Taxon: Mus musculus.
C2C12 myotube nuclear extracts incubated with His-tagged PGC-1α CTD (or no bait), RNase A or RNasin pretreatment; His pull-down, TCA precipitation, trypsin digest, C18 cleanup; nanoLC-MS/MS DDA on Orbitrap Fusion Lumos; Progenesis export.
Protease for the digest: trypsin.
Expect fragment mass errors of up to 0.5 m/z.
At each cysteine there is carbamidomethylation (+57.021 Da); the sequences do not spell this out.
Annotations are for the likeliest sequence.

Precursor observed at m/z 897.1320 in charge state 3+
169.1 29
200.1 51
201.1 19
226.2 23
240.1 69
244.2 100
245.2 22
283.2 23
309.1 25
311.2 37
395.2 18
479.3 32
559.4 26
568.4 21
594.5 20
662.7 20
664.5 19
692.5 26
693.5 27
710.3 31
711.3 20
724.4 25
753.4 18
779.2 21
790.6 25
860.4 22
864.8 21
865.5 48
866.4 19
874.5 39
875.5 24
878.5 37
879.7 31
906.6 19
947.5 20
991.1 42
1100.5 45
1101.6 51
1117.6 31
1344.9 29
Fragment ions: y2 +PK (244.2), y6 (664.5), y18(2+) (906.6), b6 (568.4), b8 +AA (710.3), b10 +PA (878.5), y2-H2O (226.2), b5-H2O (479.3), b8-H2O (692.5), b8-NH3 (693.5), b10-H2O (860.4), b13(2+) or y10(2+) (559.4), y10 or b13 (1117.6)
Proposed peptides:
1) EAAKPAAAPAPAASAAPEPLKDSAFDPK (90%)
Theoretical neutral mass: 2688.3759 Da; Error: -0.6 ppm; Matched intensity: 34%; Bond coverage: 5 of 27; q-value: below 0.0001; Source protein: Myosin light chain 4 (Myl4, P09541); Location: 11-38; Organism: Mus musculus; Observed mass: 2688.374 Da; Order not fixed by the main ion series: E1-A6, P9-A10, P11-D22, S23-D26, P27-K28